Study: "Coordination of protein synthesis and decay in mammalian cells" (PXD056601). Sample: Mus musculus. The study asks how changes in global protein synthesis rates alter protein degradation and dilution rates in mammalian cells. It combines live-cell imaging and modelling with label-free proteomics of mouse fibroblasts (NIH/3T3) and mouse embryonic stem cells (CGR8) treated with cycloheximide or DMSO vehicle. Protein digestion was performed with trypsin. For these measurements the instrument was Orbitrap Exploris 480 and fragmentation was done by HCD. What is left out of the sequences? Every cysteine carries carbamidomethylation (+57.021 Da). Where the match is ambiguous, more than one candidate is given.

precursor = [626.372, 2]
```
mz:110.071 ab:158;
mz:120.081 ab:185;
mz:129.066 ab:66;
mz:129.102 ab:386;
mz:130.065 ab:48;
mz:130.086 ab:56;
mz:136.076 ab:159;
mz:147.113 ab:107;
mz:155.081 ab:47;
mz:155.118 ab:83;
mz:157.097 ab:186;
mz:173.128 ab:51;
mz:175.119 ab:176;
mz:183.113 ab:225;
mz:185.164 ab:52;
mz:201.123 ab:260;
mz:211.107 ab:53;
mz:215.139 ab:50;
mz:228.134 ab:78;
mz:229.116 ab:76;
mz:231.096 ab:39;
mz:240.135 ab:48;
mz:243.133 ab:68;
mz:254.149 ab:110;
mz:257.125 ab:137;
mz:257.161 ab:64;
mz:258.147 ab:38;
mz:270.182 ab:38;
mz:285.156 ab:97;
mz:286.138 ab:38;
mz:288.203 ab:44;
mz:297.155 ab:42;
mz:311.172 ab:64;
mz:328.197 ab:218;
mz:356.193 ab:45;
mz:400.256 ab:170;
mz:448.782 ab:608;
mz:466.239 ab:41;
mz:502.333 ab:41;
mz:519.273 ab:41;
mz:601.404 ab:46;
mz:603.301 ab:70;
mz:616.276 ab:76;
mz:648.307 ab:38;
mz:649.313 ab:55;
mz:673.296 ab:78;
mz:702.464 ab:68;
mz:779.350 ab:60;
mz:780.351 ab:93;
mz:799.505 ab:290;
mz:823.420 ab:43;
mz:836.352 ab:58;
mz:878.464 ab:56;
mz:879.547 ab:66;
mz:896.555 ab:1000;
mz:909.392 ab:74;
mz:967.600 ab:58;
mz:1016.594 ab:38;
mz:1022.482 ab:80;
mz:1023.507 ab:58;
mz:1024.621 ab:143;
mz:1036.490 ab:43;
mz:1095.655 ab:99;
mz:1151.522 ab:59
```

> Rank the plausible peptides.
GVAGAPPTVTLLR
Posterior probability: 99%

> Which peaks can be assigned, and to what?
- 129.066: internal AG
- 129.102: a(2)+
- 157.097: b(2)+
- 173.128: internal TV-CO
- 175.119: y(1)+
- 183.113: internal TV-H2O
- 201.123: internal TV
- 215.139: internal TL
- 228.134: b(3)+
- 257.161: a(4)+
- 285.156: b(4)+
- 288.203: y(2)+
- 297.155: internal AGAP
- 328.197: a(5)+
- 356.193: b(5)+
- 400.256: y(7)++
- 448.782: y(8)++
- 502.333: y(4)+
- 601.404: y(5)+
- 799.505: y(7)+
- 896.555: y(8)+
- 967.600: y(9)+
- 1024.621: y(10)+
- 1095.655: y(11)+